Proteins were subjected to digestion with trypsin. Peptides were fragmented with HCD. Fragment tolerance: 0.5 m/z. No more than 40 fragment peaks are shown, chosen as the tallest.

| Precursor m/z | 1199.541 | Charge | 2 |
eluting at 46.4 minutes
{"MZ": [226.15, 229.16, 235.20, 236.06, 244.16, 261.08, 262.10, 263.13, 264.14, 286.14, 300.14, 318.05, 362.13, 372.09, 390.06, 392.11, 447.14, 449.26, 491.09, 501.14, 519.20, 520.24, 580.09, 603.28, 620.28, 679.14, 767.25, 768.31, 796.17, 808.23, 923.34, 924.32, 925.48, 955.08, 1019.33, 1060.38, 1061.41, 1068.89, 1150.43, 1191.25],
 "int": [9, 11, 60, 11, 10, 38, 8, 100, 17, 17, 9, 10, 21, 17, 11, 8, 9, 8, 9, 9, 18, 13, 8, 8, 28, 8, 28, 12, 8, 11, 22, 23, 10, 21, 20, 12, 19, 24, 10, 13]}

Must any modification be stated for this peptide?
Modifications to report: none.

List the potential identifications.
1. VYVEGMEFYGYHGVFTEENK | 99%

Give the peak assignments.
235.20	a2
261.08	y2
263.13	b2
362.13	b3
372.09	y3-H2O
390.06	y3
491.09	b4
501.14	y4-H2O
519.20	y4
620.28	y5
679.14	b6
767.25	y6
768.31	y6 isotope
796.17	y13++
808.23	b7
923.34	y8
1019.33	y17++
1060.38	y9
1150.43	y19++